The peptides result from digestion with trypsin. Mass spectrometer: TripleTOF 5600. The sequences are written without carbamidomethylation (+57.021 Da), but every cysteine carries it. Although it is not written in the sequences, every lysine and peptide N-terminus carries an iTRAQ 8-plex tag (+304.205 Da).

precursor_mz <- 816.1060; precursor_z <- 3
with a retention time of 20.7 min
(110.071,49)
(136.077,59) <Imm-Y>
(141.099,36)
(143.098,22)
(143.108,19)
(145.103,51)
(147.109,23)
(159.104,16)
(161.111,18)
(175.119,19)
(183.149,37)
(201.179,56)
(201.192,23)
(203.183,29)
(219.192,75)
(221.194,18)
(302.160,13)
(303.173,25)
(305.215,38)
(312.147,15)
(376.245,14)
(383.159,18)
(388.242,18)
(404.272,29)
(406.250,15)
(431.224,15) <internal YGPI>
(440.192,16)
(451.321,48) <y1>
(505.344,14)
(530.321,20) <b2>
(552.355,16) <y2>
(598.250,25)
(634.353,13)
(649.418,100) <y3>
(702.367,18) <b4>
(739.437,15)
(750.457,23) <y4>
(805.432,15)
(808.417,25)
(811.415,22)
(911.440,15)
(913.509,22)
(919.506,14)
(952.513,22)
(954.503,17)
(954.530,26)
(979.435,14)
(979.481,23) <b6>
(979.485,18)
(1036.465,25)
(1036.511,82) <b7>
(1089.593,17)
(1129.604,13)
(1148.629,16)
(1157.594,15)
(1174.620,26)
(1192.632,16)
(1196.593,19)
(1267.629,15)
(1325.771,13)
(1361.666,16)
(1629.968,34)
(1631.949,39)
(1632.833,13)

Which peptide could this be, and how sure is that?
PQGDNYGPISTVYTPTK
Confidence in the match: 0.99

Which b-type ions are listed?
b2, b4, b6 and b7.

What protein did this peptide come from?
Lipoxygenase (Ahy_B09g095845, A0A444XH89), residues 483 to 499; the same sequence is also encoded elsewhere (other genes: 2).

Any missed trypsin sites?
Zero.

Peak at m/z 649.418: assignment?
m/z 649.418 is y3: the last 3 residues (PTK), charge 1+.